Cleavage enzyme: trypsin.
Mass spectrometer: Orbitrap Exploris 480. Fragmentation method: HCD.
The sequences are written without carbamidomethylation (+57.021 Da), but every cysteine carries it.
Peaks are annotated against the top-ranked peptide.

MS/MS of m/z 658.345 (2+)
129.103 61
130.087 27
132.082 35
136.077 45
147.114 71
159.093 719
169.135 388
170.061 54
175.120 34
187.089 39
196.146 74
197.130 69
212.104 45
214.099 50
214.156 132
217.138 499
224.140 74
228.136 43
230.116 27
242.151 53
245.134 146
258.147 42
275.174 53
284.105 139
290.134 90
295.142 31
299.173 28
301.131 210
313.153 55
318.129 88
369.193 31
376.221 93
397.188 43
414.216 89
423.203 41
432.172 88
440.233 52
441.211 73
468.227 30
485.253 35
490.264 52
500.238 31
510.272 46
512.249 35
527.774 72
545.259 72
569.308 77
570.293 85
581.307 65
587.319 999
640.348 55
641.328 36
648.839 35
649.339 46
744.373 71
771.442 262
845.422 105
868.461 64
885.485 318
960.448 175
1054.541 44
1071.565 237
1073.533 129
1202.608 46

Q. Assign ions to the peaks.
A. [(129.10, "y1-H2O"), (130.09, "y1-NH3"), (147.11, "y1"), (159.09, "imm. W"), (212.10, "int. PN"), (217.14, "a2"), (228.14, "int. NL"), (230.12, "int. TQ"), (245.13, "b2"), (258.15, "y2-NH3"), (275.17, "y2"), (290.13, "int. MW-CO"), (295.14, "int. PNT-H2O"), (299.17, "int. NLA"), (301.13, "int. WN"), (313.15, "int. PNT"), (318.13, "int. MW"), (376.22, "y3"), (414.22, "int. WNL"), (432.17, "int. MWN"), (441.21, "int. PNTQ"), (485.25, "int. WNLA"), (490.26, "y4"), (527.77, "y9-NH3^2"), (545.26, "b4"), (569.31, "y5-H2O"), (570.29, "y5-NH3"), (587.32, "y5"), (640.35, "y6-H2O"), (641.33, "y6-NH3"), (649.34, "prec-H2O^2"), (771.44, "y7"), (868.46, "y8-NH3"), (885.49, "y8"), (1054.54, "y9-NH3"), (1071.57, "y9"), (1202.61, "y10")]

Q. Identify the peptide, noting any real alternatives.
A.
- IMWNLAPNTQK | secure, 99%

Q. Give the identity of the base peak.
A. For m/z 587.319, the assignment is y5: the last 5 residues (PNTQK), charge 1+.

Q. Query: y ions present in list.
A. y1, y2, y3, y4, y5, y7, y8, y9 and y10.

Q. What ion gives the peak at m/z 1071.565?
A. At m/z 1071.565: y9, corresponding to the last 9 residues (WNLAPNTQK), charge 1+.